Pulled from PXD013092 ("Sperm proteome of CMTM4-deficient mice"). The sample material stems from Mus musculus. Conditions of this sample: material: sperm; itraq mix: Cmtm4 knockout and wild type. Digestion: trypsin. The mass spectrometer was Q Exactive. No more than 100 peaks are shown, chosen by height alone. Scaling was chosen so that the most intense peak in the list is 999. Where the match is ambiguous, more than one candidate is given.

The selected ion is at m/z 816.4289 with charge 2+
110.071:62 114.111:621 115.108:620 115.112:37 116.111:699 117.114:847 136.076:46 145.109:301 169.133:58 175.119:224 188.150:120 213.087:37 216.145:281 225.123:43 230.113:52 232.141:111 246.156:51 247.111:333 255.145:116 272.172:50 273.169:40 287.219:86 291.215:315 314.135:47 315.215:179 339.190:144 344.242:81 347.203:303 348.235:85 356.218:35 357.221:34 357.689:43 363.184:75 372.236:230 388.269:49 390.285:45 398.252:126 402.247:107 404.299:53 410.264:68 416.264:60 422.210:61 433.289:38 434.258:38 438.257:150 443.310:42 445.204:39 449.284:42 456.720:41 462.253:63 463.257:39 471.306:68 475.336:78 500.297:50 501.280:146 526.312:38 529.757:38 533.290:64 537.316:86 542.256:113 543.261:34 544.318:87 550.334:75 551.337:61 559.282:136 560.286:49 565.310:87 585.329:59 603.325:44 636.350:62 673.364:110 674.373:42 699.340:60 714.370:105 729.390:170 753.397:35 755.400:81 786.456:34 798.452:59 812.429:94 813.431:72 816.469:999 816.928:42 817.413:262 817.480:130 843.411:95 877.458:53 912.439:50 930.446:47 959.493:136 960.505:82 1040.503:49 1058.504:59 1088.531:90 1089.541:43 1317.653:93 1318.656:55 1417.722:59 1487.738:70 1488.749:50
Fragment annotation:
175.119 → y1 +R
246.156 → y2 +A
347.203 → y3 +T
559.282 → y5 +PD
755.400 → y7 +PV
812.429 → y8 +G
959.493 → y9 +F
1088.531 → y10 +E
1317.653 → y12 +TQ
216.145 → b1 +(itraq4)-A
315.215 → b2 +V
416.264 → b3 +T
544.318 → b4 +Q
673.364 → b5 +E
877.458 → b7 +FG
445.204 → y4-17
542.256 → y5-17
398.252 → b3-18
526.312 → b4-18
188.150 → a1
287.219 → a2
388.269 → a3
314.135 → internal PDT
145.109 → tag ion
114.111 → tag reporter
115.108 → tag reporter
115.112 → tag reporter
116.111 → tag reporter
117.114 → tag reporter
543.261 → y5-17+i
560.286 → y5+i
674.373 → b5+i
813.431 → y8+i
960.505 → y9+i
1089.541 → y10+i
1318.656 → y12+i
Plausible peptides:
  (itraq4)-AVTQEFGPVPDTAR: secure
Molecular formula: C69[13C]3H114N19[15N]O23
Explained intensity: 50%
Bonds covered: 11 of 13
Peptide ends: one end was not made by the enzyme
Order not fixed by the main ion series: P8-V9, P10-D11